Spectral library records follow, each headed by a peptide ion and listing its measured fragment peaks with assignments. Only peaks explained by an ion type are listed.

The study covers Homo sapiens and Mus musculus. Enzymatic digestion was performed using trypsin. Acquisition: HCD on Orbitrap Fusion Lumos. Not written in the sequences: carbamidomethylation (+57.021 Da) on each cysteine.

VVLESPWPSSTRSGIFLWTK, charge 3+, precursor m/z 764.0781
147.113=0.05 = y1
159.092=0.15 = immonium W
171.149=0.68 = a2
185.165=0.05 = int VL-28
199.144=0.54 = b2
213.160=0.05 = int VL
215.139=0.09 = int LE-28
243.134=0.18 = int LE
248.161=0.16 = y2
256.145=0.11 = int PW-28
284.140=0.15 = int PW
312.229=0.14 = b3
330.167=0.11 = int LES
342.203=0.05 = int VLE
371.172=0.05 = int SPW
434.240=0.14 = y3
441.271=0.08 = b4
547.325=0.05 = y4
740.402=0.51 = y13^2
833.441=0.15 = y14^2
881.968=0.66 = y15^2
882.469=0.87 = y15^2 isotope
916.478=0.04 = y16-18^2
925.484=0.66 = y16^2
925.985=0.83 = y16^2 isotope
980.999=0.09 = y17-18^2
981.501=0.13 = y17-17^2
990.005=0.35 = y17^2
990.507=0.58 = y17^2 isotope
1037.540=0.05 = y18-18^2
1046.548=0.62 = y18^2
1047.048=1.00 = y18^2 isotope
1096.080=0.04 = y19^2
1096.582=0.07 = y19^2 isotope
1479.793=0.36 = y13
Confidence: 99%